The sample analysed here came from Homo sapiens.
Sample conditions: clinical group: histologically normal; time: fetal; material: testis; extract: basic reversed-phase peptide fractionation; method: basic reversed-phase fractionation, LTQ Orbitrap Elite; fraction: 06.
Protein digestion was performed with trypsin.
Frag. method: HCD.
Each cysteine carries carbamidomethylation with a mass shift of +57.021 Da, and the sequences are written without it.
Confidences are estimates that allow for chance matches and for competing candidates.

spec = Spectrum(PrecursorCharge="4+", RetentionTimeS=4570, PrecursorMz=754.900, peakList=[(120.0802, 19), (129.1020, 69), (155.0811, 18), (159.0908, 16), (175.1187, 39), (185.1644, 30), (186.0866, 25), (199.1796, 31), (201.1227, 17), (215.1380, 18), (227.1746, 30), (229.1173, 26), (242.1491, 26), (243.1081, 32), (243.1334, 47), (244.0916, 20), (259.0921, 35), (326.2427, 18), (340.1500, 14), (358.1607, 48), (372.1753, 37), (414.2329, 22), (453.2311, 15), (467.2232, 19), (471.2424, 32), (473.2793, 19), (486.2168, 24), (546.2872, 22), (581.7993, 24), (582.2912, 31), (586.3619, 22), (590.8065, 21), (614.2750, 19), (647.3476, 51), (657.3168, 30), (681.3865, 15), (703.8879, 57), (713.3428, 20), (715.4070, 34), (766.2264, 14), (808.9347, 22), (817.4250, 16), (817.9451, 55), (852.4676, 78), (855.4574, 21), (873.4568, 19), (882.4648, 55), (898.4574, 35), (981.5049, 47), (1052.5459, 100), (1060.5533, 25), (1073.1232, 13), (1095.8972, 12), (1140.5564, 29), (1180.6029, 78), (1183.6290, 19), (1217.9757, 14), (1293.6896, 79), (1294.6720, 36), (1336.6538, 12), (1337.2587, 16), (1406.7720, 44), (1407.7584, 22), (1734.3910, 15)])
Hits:
1) (carb)-KLEDQLQGGQLEEVILQAEHELNLAR (99%)
Modified residues: carbamylation on the N-terminus
Calculated mass: 3015.5625 Da
Bond coverage: 16 of 25
Organism: Homo sapiens
Precursor neutral mass: 3015.571 Da
Stretches of unproven order: K1-E3, D4-Q5, L6-Q7, G8-Q10, E13-V14, N23-A25
Peak annotations:
  175.12 y1
  186.09 internal-QG
  199.18 internal-IL-28
  201.12 internal-EV-28
  215.14 internal-LE-28
  227.17 internal-IL
  229.12 internal-EV
  242.15 internal-QL
  243.11 internal-QGG
  243.13 internal-LE
  244.09 internal-DQ
  259.09 internal-EE
  326.24 internal-VIL
  340.15 internal-LED-18
  358.16 internal-LED
  372.18 internal-LEE
  414.23 b3
  471.24 internal-LEEV
  473.28 y4
  486.22 internal-LEDQ
  581.80 y10-18^2
  582.29 y10-17^2
  586.36 y5
  590.81 y10^2
  647.35 y11^2
  657.32 b5
  703.89 y12^2
  715.41 y6
  808.93 y14-18^2
  817.95 y14^2
  852.47 y7
  873.46 y15-18^2
  882.46 y15^2
  898.46 b7
  981.50 y8
  1052.55 y9
  1140.56 b10
  1180.60 y10
  1293.69 y11
  1406.77 y12